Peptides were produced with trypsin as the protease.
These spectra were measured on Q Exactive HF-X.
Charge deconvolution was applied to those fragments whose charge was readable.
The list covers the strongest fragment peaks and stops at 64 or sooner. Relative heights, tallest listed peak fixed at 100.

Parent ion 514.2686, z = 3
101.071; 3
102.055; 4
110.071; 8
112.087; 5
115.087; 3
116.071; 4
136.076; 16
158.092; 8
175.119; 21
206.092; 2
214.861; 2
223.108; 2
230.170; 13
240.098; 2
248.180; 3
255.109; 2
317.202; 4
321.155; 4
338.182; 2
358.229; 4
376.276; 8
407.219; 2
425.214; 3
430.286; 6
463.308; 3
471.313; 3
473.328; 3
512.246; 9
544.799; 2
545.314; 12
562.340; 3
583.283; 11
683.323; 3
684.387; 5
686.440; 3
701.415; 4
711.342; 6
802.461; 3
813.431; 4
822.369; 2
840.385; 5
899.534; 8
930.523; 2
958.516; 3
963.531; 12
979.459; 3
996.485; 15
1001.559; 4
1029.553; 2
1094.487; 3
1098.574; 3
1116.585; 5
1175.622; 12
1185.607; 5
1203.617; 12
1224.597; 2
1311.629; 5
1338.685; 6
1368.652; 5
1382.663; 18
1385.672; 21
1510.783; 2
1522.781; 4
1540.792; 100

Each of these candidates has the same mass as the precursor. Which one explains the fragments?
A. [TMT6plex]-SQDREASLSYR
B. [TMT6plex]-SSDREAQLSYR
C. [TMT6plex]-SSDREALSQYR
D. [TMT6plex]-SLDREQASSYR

D; [TMT6plex]-SLDREQASSYR.

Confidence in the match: near certain
Assigned peaks: 101.071: Imm-Q; 102.055: Imm-E; 112.087: Imm-R-NH3; 136.076: Imm-Y; 158.092: y1-NH3; 175.119: y1; 230.170: tag ion; 317.202: b1; 321.155: y2-NH3; 338.182: y2; 407.219: b5-NH3++; 425.214: y3; 430.286: b2; 512.246: y4; 545.314: b3; 583.283: y5; 684.387: b4-NH3; 701.415: b4; 711.342: y6; 813.431: b5-NH3; 822.369: y7-H2O; 840.385: y7; 930.523: a6; 958.516: b6; 979.459: y8-NH3; 996.485: y8; 1001.559: a7; 1029.553: b7; 1094.487: y9-NH3; 1098.574: b8-H2O; 1116.585: b8; 1175.622: a9; 1185.607: b9-H2O; 1203.617: b9; 1224.597: y10; 1540.792: precursor